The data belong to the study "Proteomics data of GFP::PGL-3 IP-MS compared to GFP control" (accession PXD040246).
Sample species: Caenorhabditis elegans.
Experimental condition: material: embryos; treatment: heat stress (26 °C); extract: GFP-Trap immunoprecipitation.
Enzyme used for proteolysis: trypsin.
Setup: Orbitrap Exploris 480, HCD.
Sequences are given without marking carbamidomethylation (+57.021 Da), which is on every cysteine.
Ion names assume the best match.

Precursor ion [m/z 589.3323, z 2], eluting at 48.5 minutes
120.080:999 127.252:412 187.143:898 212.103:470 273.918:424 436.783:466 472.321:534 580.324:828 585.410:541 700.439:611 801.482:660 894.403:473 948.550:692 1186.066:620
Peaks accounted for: 120.080 imm. F, 212.103 b2-H2O, 472.321 y4, 580.324 precursor-H2O^2+, 585.410 y5, 700.439 y6, 801.482 y7, 948.550 y8
Rank 1: QTFTDIIAIR
Confidence: 99%
Other possibilities: nothing close
Chemical formula: C53H88N14O16; Theoretical neutral mass: 1176.6503 Da; Precursor error: -0.2 ppm; Bonds covered: 5 of 9; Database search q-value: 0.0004; From protein: RAP homolog (Vertebrate Rap GTPase family) (rap-3, O01312); Taxon: Caenorhabditis elegans